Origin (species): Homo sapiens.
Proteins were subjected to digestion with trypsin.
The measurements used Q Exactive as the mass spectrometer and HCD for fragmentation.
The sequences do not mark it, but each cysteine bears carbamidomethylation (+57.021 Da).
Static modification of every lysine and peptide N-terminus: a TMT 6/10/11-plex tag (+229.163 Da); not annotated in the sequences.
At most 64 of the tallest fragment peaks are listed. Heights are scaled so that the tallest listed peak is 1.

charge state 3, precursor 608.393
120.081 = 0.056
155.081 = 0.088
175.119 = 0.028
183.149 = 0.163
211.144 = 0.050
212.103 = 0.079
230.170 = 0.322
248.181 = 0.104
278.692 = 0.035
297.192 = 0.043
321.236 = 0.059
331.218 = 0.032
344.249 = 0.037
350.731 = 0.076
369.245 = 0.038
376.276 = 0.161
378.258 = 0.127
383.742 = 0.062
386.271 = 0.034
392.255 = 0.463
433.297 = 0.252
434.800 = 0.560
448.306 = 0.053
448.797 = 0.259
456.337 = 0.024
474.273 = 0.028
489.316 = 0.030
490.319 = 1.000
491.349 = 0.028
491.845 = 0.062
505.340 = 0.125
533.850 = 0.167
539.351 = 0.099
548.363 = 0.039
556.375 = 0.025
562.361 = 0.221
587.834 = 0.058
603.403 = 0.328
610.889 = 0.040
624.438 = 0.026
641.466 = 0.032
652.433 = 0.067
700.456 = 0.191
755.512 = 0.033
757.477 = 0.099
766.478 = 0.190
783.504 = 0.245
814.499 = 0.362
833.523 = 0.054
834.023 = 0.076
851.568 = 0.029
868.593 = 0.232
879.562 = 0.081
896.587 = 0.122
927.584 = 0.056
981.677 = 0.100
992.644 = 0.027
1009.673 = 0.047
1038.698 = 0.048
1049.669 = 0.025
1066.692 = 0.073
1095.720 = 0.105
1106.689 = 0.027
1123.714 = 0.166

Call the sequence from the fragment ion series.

A precursor at m/z 608.393 with charge 3+ means a neutral mass of 1822.157 Da.

Series: y; read from: C-terminus; start: water plus a proton (19.018):
y1 376.276: +357.258 = K(+229.16)
y2 433.297: +57.021 = G
y3 490.319: +57.022 = G
y4 603.403: +113.084 = L/I
y5 700.456: +97.053 = P
y6 757.477: +57.021 = G
y7 814.499: +57.022 = G
y8 927.584: +113.085 = L/I
Whole peptide (MH+) minus the last y ion: 895.58 = a stretch that the mass alone does not identify

From the N-terminus, the b series, with one proton (1.007) as its origin:
b1 386.271: +385.264 = R with the terminal +229.16
b3 556.375: +170.104 = tentatively A + V, or G + L/I, order unknown
b5 783.504: +227.129 = tentatively A + R, or L/I + N, or Q + V, order unknown
b6 896.587: +113.083 = L/I
b7 1009.673: +113.086 = L/I
b8 1066.692: +57.019 = G
b9 1123.714: +57.022 = G

From these steps alone: R<gap 170.104><gap 227.129>LLGGPLGGK. Leu and Ile weigh the same, so both are written L.

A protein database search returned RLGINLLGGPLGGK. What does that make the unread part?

170.104: LG, 170.106 by calculation
227.129: IN, 227.127 by calculation
Whole peptide: calculated 1822.156 Da, measured 1822.157.

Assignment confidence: 99%
Peak assignments: y1+ (376.276), y2+ (433.297), y3+ (490.319), y4+ (603.403), y5+ (700.456), y5++ (350.731), y6+ (757.477), y7+ (814.499), y8+ (927.584), b1+ (386.271), b3+ (556.375), b3++ (278.692), b5+ (783.504), b5++ (392.255), b6+ (896.587), b6++ (448.797), b7+ (1009.673), b7++ (505.340), b8+ (1066.692), b8++ (533.850), b9+ (1123.714), b9++ (562.361), b10++ (610.889), b3-NH3+ (539.351), b4-NH3+ (652.433), b5-NH3+ (766.478), b5-NH3++ (383.742), b6-NH3+ (879.562), b7-NH3+ (992.644), b8-NH3+ (1049.669), b9-NH3+ (1106.689), a5+ (755.512), a6+ (868.593), a7+ (981.677), a8+ (1038.698), a9+ (1095.720), int(GP) (155.081), int(PL-CO) (183.149), int(PL) (211.144), int(GGP) (212.103), tag ion (230.170)